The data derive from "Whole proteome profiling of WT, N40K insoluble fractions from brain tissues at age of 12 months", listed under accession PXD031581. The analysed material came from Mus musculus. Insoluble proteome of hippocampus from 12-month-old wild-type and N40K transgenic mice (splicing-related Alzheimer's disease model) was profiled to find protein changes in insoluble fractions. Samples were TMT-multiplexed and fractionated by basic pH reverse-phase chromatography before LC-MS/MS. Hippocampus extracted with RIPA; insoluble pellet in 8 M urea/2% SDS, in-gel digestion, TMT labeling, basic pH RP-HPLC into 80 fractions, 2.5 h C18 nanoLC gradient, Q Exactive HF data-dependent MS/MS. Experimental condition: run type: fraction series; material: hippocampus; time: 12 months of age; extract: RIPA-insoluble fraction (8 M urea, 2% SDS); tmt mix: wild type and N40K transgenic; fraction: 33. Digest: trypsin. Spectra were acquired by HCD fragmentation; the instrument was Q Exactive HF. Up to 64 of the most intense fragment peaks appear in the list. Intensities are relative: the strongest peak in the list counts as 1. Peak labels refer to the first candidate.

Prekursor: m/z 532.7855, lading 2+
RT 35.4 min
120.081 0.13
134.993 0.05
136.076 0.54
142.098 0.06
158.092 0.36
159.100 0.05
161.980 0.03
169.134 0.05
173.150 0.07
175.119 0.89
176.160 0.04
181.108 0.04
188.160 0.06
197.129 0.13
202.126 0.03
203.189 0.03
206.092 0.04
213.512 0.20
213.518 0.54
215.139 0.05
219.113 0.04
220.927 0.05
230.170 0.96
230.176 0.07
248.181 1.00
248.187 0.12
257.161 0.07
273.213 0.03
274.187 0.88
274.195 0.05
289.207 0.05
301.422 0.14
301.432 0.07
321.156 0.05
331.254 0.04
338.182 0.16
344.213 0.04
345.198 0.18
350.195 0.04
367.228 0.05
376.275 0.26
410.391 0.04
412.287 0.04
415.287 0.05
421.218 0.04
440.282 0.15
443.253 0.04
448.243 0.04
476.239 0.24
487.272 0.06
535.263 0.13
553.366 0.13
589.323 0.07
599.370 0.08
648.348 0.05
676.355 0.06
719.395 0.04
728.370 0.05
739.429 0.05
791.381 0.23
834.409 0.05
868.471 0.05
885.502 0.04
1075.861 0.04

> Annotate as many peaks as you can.
y1-NH3	158.092
y1	175.119
intact tag	230.170
y2-NH3	257.161
y2	274.187
b1	345.198
a2	448.243
b2	476.239
b3	589.323
b4	676.355
b5	791.381

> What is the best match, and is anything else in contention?
(+229.16)-DMLSDVR
Estimated confidence: very high

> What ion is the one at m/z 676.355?
That's b4 at m/z 676.355, in other words the first 4 residues (DMLS), charge 1+.

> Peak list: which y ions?
y1 and y2.